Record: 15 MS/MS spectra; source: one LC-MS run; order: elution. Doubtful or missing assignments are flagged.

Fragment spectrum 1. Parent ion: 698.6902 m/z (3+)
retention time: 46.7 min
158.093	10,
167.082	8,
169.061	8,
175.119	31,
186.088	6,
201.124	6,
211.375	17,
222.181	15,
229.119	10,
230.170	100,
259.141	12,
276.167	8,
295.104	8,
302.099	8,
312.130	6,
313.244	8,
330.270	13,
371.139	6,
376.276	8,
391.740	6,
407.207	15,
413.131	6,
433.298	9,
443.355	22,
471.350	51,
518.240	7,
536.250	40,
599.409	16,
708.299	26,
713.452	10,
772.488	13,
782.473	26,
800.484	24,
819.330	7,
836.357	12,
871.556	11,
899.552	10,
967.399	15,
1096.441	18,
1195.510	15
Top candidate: K[+229.1629]IQGGSVVEMQGDEMTR
Confidence in the match: 80%
Other possibilities: [+229.1629]-KIQGGSVVEMQGDEMTR, 15%
Protein: Isocitrate dehydrogenase [NADP] cytoplasmic (Idh1, O88844)
Fragment annotation (top candidate): 158.093 -> y1-NH3, 175.119 -> y1, 186.088 -> internal QG, 201.124 -> internal VE-CO, 229.119 -> internal VE, 230.170 -> tag ion, 259.141 -> y2-NH3, 276.167 -> y2, 302.099 -> internal GDE, 330.270 -> a1, 391.740 -> b6-H2O(2+), 407.207 -> y3, 443.355 -> a2, 471.350 -> b2, 518.240 -> y4-H2O, 536.250 -> y4, 599.409 -> b3, 708.299 -> y6, 713.452 -> b5, 772.488 -> a6, 782.473 -> b6-H2O, 800.484 -> b6, 819.330 -> y7-NH3, 836.357 -> y7, 871.556 -> a7, 899.552 -> b7, 967.399 -> y8, 1096.441 -> y9, 1195.510 -> y10

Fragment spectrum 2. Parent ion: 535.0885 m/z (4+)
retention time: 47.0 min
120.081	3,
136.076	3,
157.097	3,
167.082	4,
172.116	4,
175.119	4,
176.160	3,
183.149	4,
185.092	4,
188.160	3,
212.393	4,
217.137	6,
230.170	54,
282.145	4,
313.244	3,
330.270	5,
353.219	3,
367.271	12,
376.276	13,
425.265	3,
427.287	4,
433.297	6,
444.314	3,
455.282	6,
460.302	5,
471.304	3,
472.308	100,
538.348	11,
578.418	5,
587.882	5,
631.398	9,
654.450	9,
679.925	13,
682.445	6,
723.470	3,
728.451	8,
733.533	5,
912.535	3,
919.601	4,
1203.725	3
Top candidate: K[+229.1629]NPLPPSVGVADK[+229.1629]K[+229.1629]
Confidence in the match: 98%
PTMs: a TMT 6/10/11-plex tag on K1, a TMT 6/10/11-plex tag on K13 and a TMT 6/10/11-plex tag on K14; Calculated mass: 2136.3239 Da; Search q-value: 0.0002; Protein: SERPINE1 mRNA-binding protein 1 (Serbp1, Q9CY58); Residues whose order the peaks leave open: K1-N2, P3-L4, G9-V10, A11-D12
Fragment annotation: 157.097 -> internal VG, 167.082 -> internal PS-H2O, 185.092 -> internal PS, 230.170 -> tag ion, 282.145 -> internal PPS, 330.270 -> a1, 367.271 -> y2(2+), 376.276 -> y1, 444.314 -> a2, 455.282 -> b2-NH3, 460.302 -> y4(2+), 472.308 -> b2, 538.348 -> y6(2+), 587.882 -> y7(2+), 631.398 -> y8(2+), 654.450 -> a4, 679.925 -> y9(2+), 682.445 -> b4, 728.451 -> y10(2+), 733.533 -> y2, 919.601 -> y4

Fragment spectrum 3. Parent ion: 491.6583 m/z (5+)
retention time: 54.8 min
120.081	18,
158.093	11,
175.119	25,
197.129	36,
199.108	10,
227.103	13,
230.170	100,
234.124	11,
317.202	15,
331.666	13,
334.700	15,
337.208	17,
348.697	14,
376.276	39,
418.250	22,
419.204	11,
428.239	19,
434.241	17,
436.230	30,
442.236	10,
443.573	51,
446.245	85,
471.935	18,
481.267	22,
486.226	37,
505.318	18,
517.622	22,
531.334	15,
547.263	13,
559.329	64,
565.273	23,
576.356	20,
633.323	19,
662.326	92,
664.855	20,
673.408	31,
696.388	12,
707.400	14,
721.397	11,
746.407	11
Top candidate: [+229.1629]-SELHC[+57.0215]DK[+229.1629]LHVDPENFR
Confidence in the match: 99%
PTMs: a TMT 6/10/11-plex tag on the N-terminus, carbamidomethylation on C5 and a TMT 6/10/11-plex tag on K7; Calculated mass: 2453.2527 Da; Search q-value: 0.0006; Cleavage: one end was not made by the enzyme; Residues whose order the peaks leave open: C5-D6, H9-D11, N14-F15
Fragment annotation: 120.081 -> imm F, 158.093 -> y1-NH3, 175.119 -> y1, 199.108 -> internal PE-CO, 227.103 -> internal PE, 230.170 -> tag ion, 317.202 -> b1, 331.666 -> y5(2+), 348.697 -> b4(2+), 418.250 -> a2, 419.204 -> y3-NH3, 428.239 -> b2-H2O, 436.230 -> y3, 443.573 -> b7(3+), 446.245 -> b2, 481.267 -> b8(3+), 486.226 -> b6(2+), 531.334 -> a3, 547.263 -> y4-H2O, 559.329 -> b3, 565.273 -> y4, 633.323 -> internal C[+57.0215]DK[+229.1629], 662.326 -> y5, 664.855 -> b7(2+), 696.388 -> b4, 721.397 -> b8(2+), 746.407 -> internal C[+57.0215]DK[+229.1629]L

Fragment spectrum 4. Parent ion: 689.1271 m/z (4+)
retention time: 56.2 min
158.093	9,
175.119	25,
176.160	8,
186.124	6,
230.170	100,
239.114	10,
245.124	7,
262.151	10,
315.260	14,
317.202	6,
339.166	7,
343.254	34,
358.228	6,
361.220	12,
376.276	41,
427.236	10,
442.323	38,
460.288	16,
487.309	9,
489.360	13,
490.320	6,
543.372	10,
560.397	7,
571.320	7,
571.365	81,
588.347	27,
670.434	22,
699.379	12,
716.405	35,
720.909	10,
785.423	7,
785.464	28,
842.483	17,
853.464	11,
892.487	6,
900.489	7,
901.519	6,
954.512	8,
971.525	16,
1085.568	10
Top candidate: [+229.1629]-LVEVN[+0.9840]GENVEK[+229.1629]ETHQQVVSR
Confidence in the match: 99%
PTMs: a TMT 6/10/11-plex tag on the N-terminus, deamidation on N5 and a TMT 6/10/11-plex tag on K11; Calculated mass: 2752.4761 Da; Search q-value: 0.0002; Residues whose order the peaks leave open: K11-E12
Fragment annotation: 158.093 -> y1-NH3, 175.119 -> y1, 230.170 -> tag ion, 239.114 -> internal TH, 245.124 -> y2-NH3, 262.151 -> y2, 315.260 -> a1, 343.254 -> b1, 361.220 -> y3, 427.236 -> y7(2+), 442.323 -> b2, 460.288 -> y4, 487.309 -> internal EK[+229.1629], 543.372 -> a3, 571.320 -> y5-NH3, 571.365 -> b3, 588.347 -> y5, 670.434 -> b4, 699.379 -> y6-NH3, 716.405 -> y6, 720.909 -> y10(2+), 785.423 -> y11(2+), 785.464 -> b5, 842.483 -> b6, 853.464 -> y7, 900.489 -> b12(2+), 954.512 -> y8, 971.525 -> b7, 1085.568 -> b8

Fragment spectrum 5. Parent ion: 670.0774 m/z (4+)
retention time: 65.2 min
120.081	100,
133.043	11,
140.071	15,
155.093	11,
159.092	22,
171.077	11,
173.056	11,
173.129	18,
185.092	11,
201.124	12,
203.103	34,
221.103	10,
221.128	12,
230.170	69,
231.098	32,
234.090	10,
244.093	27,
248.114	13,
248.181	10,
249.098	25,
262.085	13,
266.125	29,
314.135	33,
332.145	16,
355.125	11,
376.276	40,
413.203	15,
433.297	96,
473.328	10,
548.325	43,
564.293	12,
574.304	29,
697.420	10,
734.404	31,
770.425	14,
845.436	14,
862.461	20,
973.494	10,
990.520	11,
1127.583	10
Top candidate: TETVC[+57.0215]TFQDGALVQHQQWDGK[+229.1629]
Confidence in the match: 90%
PTMs: carbamidomethylation on C5 and a TMT 6/10/11-plex tag on K21; Calculated mass: 2676.2805 Da; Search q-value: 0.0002; Protein: Fatty acid-binding protein 5 (Fabp5, Q05816); Residues whose order the peaks leave open: T1-E2, V4-Q14
Fragment annotation: 120.081 -> imm F, 133.043 -> imm C(cam), 159.092 -> imm W, 173.056 -> internal DG, 173.129 -> internal TV-CO, 201.124 -> internal TV, 203.103 -> a2, 230.170 -> tag ion, 231.098 -> b2, 234.090 -> internal C[+57.0215]T-CO, 244.093 -> internal QD, 262.085 -> internal C[+57.0215]T, 266.125 -> internal QH, 314.135 -> b3-H2O, 332.145 -> b3, 376.276 -> y1, 413.203 -> b4-H2O, 433.297 -> y2, 548.325 -> y3, 564.293 -> y7(2+), 734.404 -> y4, 845.436 -> y5-NH3, 862.461 -> y5, 973.494 -> y6-NH3, 990.520 -> y6, 1127.583 -> y7

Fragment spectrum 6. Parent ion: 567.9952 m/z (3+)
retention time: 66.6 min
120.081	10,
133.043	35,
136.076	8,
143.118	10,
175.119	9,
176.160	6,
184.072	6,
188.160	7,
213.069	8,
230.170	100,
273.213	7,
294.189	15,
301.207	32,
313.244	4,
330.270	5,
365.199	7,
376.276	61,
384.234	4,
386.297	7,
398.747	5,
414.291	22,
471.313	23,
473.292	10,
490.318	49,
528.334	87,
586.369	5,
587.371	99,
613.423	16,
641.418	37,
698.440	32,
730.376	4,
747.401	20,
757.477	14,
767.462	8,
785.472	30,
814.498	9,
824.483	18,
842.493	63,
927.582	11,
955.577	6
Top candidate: [+229.1629]-ALGGLGSGIC[+57.0215]PNK[+229.1629]
Confidence in the match: 99%
PTMs: a TMT 6/10/11-plex tag on the N-terminus, carbamidomethylation on C10 and a TMT 6/10/11-plex tag on K13; Calculated mass: 1700.9649 Da; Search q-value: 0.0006; Protein: Carbamoyl-phosphate synthase [ammonia], mitochondrial (Cps1, Q8C196); Cleavage: one end was not made by the enzyme; Residues whose order the peaks leave open: none
Fragment annotation: 133.043 -> imm C(cam), 230.170 -> tag ion, 273.213 -> a1, 294.189 -> y3(2+), 301.207 -> b1, 376.276 -> y1, 386.297 -> a2, 414.291 -> b2, 471.313 -> b3, 473.292 -> y2-NH3, 490.318 -> y2, 528.334 -> b4, 587.371 -> y3, 613.423 -> a5, 641.418 -> b5, 698.440 -> b6, 730.376 -> y4-NH3, 747.401 -> y4, 757.477 -> a7, 767.462 -> b7-H2O, 785.472 -> b7, 814.498 -> a8, 824.483 -> b8-H2O, 842.493 -> b8, 927.582 -> a9, 955.577 -> b9

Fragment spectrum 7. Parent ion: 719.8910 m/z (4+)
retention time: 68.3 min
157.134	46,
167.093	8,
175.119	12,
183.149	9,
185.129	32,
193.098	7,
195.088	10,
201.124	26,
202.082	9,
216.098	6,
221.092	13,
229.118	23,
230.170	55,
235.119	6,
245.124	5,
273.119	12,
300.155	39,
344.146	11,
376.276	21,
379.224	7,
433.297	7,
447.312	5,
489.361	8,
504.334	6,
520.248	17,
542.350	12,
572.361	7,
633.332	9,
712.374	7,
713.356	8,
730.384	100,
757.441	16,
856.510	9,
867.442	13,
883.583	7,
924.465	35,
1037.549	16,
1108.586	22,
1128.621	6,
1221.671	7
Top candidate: ALDLDPSK[+229.1629]TNVSGGAIALGHPLGGSGSR
Confidence in the match: 90%
PTMs: a TMT 6/10/11-plex tag on K8; Calculated mass: 2875.5355 Da; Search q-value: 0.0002; Protein: 3-ketoacyl-CoA thiolase, mitochondrial (Acaa2, Q8BWT1); Residues whose order the peaks leave open: A1-L2, L4-A15, G23-S27
Fragment annotation: 157.134 -> a2, 167.093 -> internal GH-CO, 175.119 -> y1, 185.129 -> b2, 195.088 -> internal GH, 201.124 -> internal LD-CO, 202.082 -> internal SGG, 216.098 -> internal TN, 229.118 -> internal LD, 230.170 -> tag ion, 235.119 -> internal HP, 245.124 -> y2-NH3, 273.119 -> internal SGGA, 300.155 -> b3, 344.146 -> internal DLD, 520.248 -> y6, 542.350 -> internal PSK[+229.1629], 633.332 -> y7, 712.374 -> y8-H2O, 713.356 -> y8-NH3, 730.384 -> y8, 757.441 -> internal PSK[+229.1629]TN, 856.510 -> internal PSK[+229.1629]TNV, 867.442 -> y9, 924.465 -> y10, 1037.549 -> y11, 1108.586 -> y12, 1221.671 -> y13

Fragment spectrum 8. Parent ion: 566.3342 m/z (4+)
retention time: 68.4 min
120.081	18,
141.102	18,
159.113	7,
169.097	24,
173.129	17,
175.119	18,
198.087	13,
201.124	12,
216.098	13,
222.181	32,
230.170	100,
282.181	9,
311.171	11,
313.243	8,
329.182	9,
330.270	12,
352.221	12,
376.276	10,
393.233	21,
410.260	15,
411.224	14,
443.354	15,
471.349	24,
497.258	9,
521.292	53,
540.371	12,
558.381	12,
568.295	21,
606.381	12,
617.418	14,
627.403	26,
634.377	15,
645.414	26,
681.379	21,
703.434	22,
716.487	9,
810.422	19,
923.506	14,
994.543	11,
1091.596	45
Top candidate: K[+229.1629]ISSVQSIVPALEIANAHR
Confidence in the match: 95%
PTMs: a TMT 6/10/11-plex tag on K1; Calculated mass: 2261.3059 Da; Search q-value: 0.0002; Protein: 60 kDa heat shock protein, mitochondrial (Hspd1, P63038); Residues whose order the peaks leave open: K1-I2, V5-V9, N16-H18
Fragment annotation: 175.119 -> y1, 230.170 -> tag ion, 282.181 -> internal PAL, 311.171 -> internal QSI-H2O, 329.182 -> internal QSI, 330.270 -> a1, 411.224 -> internal PALE, 443.354 -> a2, 471.349 -> b2, 497.258 -> y4, 540.371 -> b3-H2O, 558.381 -> b3, 568.295 -> y5, 617.418 -> a4, 627.403 -> b4-H2O, 645.414 -> b4, 681.379 -> y6, 810.422 -> y7, 923.506 -> y8, 994.543 -> y9, 1091.596 -> y10

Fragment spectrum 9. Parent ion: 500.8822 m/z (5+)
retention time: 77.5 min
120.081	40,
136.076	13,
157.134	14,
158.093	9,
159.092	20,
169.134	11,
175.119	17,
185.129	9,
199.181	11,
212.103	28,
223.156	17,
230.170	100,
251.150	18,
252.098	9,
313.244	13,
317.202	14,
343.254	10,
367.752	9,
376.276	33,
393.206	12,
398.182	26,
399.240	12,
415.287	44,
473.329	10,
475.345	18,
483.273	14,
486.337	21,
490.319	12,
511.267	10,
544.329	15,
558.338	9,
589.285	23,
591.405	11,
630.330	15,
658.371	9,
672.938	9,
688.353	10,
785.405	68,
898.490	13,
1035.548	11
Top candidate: GK[+229.1629]ENALLPNWLHLPVGYHGR
Confidence in the match: 90%
PTMs: a TMT 6/10/11-plex tag on K2; Calculated mass: 2499.3702 Da; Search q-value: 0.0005; Protein: Fumarylacetoacetase (Fah, P35505); Residues whose order the peaks leave open: G1-K2, A5-L11, G16-G19
Fragment annotation: 136.076 -> imm Y, 158.093 -> y1-NH3, 159.092 -> imm W, 175.119 -> y1, 230.170 -> tag ion, 393.206 -> y7(2+), 398.182 -> internal PNW, 415.287 -> b2, 511.267 -> internal LPNW, 544.329 -> b3, 589.285 -> y5, 658.371 -> b4, 688.353 -> y6, 785.405 -> y7, 898.490 -> y8, 1035.548 -> y9

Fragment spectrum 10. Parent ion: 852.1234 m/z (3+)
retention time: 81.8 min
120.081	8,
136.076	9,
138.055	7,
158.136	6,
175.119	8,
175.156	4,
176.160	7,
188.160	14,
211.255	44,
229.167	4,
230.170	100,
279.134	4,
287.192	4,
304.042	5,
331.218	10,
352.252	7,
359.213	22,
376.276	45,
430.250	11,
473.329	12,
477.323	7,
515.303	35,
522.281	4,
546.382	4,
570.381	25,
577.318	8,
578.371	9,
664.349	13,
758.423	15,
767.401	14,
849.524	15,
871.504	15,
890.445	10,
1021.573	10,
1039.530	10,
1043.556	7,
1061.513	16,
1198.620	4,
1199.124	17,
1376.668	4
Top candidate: [+229.1629]-EAFSLFDK[+229.1629]DGDGTITTK[+229.1629] plus a sodium ion in place of a proton (+21.982 Da), site not determined
Confidence in the match: 90%
Fragment annotation: 120.081 -> imm F, 230.170 -> tag ion, 331.218 -> a1, 359.213 -> b1, 376.276 -> y1, 430.250 -> b2, 477.323 -> y2, 577.318 -> b3, 578.371 -> y3, 664.349 -> b4, 758.423 -> y10(2+), 767.401 -> b9(2+), 849.524 -> y6, 1021.573 -> y8, 1039.530 -> b7

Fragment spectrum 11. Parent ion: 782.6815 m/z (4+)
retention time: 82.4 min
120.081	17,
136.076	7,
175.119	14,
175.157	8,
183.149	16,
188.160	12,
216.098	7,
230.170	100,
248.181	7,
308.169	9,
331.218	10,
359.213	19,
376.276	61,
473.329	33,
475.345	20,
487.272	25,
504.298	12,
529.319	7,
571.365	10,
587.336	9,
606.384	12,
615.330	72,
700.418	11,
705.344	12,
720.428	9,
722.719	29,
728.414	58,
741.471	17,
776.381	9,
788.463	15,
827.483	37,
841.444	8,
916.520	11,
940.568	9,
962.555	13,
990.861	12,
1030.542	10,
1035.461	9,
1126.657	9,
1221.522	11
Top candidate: [+229.1629]-EQQIVIQSSGGLSK[+229.1629]DDIENMVK[+229.1629] and a sodium ion in place of a proton (+21.982 Da), position not fixed by the fragments
Confidence in the match: 90%
Protein: Stress-70 protein, mitochondrial (Hspa9, P38647)
Fragment annotation: 216.098 -> internal QS, 230.170 -> tag ion, 331.218 -> a1, 359.213 -> b1, 376.276 -> y1, 475.345 -> y2, 487.272 -> b2, 587.336 -> a3, 606.384 -> y3, 615.330 -> b3, 700.418 -> a4, 720.428 -> y4, 728.414 -> b4, 827.483 -> b5, 940.568 -> b6, 962.555 -> y6, 1030.542 -> y15(2+)

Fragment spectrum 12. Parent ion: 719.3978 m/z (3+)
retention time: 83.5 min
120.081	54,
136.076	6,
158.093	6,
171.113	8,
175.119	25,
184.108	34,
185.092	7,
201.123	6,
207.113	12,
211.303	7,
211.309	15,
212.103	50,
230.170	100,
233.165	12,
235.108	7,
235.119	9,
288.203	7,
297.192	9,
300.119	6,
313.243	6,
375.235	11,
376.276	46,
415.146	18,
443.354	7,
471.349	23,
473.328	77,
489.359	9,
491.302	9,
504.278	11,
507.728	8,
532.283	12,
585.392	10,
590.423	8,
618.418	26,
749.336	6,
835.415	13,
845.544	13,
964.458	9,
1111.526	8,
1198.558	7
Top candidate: [+229.1629]-KLFIGGLSFETTEESLR
Confidence in the match: 65%
Other possibilities: K[+229.1629]LFIGGLSFETTEESLR, 35%
Protein: Heterogeneous nuclear ribonucleoproteins A2/B1 (Hnrnpa2b1, O88569)
Fragment annotation (top candidate): 120.081 -> imm F, 158.093 -> y1-NH3, 175.119 -> y1, 230.170 -> tag ion, 288.203 -> y2, 375.235 -> y3, 443.354 -> a2, 471.349 -> b2, 504.278 -> y4, 590.423 -> a3, 618.418 -> b3, 835.415 -> y7, 845.544 -> b6, 964.458 -> y8, 1111.526 -> y9, 1198.558 -> y10

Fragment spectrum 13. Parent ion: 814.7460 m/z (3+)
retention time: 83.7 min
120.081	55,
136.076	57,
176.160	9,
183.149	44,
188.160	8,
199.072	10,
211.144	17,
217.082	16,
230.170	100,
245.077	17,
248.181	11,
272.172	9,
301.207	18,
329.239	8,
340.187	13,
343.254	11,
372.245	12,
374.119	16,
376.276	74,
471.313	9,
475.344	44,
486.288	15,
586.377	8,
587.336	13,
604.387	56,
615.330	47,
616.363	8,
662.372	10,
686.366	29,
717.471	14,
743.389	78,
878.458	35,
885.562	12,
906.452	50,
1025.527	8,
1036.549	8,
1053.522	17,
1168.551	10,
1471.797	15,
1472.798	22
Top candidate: [+229.1629]-AANEAGYFN[+0.9840]EEMAPIEVK[+229.1629]
Confidence in the match: 98%
PTMs: a TMT 6/10/11-plex tag on the N-terminus, deamidation on N9 and a TMT 6/10/11-plex tag on K18; Calculated mass: 2441.2190 Da; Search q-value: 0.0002; Protein: 3-ketoacyl-CoA thiolase, mitochondrial (Acaa2, Q8BWT1); Residues whose order the peaks leave open: E10-M12, A13-P14
Fragment annotation: 120.081 -> imm F, 136.076 -> imm Y, 183.149 -> internal PI-CO, 211.144 -> internal PI, 217.082 -> internal N[+0.9840]E-CO, 230.170 -> tag ion, 245.077 -> internal N[+0.9840]E, 301.207 -> b1, 340.187 -> internal PIE, 372.245 -> b2, 374.119 -> internal N[+0.9840]EE, 376.276 -> y1, 475.344 -> y2, 486.288 -> b3, 586.377 -> y3-H2O, 587.336 -> a4, 604.387 -> y3, 615.330 -> b4, 686.366 -> b5, 717.471 -> y4, 743.389 -> b6, 878.458 -> a7, 885.562 -> y6, 906.452 -> b7, 1025.527 -> a8, 1053.522 -> b8, 1168.551 -> b9

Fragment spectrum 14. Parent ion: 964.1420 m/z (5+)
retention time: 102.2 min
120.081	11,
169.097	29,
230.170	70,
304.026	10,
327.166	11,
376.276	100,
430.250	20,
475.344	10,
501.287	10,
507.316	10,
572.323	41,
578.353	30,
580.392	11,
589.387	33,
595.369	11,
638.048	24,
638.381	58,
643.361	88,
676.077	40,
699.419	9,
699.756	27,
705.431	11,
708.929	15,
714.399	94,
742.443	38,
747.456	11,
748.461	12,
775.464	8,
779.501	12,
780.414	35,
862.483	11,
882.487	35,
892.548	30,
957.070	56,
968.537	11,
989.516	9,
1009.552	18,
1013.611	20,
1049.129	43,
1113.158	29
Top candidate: [+229.1629]-K[+229.1629]QSK[+229.1629]PVTTPEEIAQVATISAN[+0.9840]GDK[+229.1629]DIGNIISDAMK[+229.1629]
Confidence in the match: 65%
Other possibilities: [+229.1629]-K[+229.1629]QSK[+229.1629]PVTTPEEIAQVATISANGDK[+229.1629]DIGN[+0.9840]IISDAMK[+229.1629], 15%; something else, 20%
Fragment annotation (top candidate): 230.170 -> tag ion, 376.276 -> y1, 507.316 -> y2, 578.353 -> y3, 580.392 -> b4(2+), 595.369 -> b10(3+), 638.381 -> b11(3+), 676.077 -> b12(3+), 699.756 -> b13(3+), 742.443 -> b14(3+), 775.464 -> b15(3+), 779.501 -> b8(2+), 780.414 -> y5, 892.548 -> b10(2+), 957.070 -> b11(2+), 1013.611 -> b12(2+), 1049.129 -> b13(2+), 1113.158 -> b14(2+)

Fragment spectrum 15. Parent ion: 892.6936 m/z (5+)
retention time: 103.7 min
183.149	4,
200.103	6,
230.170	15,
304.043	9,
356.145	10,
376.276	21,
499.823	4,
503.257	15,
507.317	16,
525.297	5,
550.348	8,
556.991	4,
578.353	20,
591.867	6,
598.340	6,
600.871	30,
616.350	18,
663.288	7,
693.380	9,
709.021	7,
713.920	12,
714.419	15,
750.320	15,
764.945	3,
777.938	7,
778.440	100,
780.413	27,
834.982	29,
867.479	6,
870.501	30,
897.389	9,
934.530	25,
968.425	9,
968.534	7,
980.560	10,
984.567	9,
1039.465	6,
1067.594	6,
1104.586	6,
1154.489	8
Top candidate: [+229.1629]-QSK[+229.1629]PVTTPEEIAQVATISAN[+0.9840]GDK[+229.1629]DIGNIISDAMK[+229.1629]
Confidence in the match: 60%
Other possibilities: [+229.1629]-QSK[+229.1629]PVTTPEEIAQVATISANGDK[+229.1629]DIGN[+0.9840]IISDAMK[+229.1629], 25%; something else, 15%
Protein: 60 kDa heat shock protein, mitochondrial (Hspd1, P63038)
Fragment annotation (top candidate): 200.103 -> internal AQ, 230.170 -> tag ion, 356.145 -> internal PEE, 376.276 -> y1, 499.823 -> b5(2+), 507.317 -> y2, 550.348 -> b6(2+), 578.353 -> y3, 591.867 -> b7-H2O(2+), 600.871 -> b7(2+), 693.380 -> y4, 713.920 -> b9(2+), 714.419 -> b9(2+) M+1, 778.440 -> b10(2+), 780.413 -> y5, 834.982 -> b11(2+), 870.501 -> b12(2+), 934.530 -> b13(2+), 1104.586 -> y17(2+)

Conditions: In terms of species, the sample is from Mus musculus. Mice were colonized from birth with the minimal microbiota Oligo-MM with or without Extibacter muris and fed a low-fat or high-fat diet for eight weeks. Liver proteomes were measured by TMT-labelled untargeted proteomics to assess the effect of E. muris colonization. Recorded for this sample: material: liver. The peptides result from digestion with trypsin. The mass spectrometer was Q Exactive HF.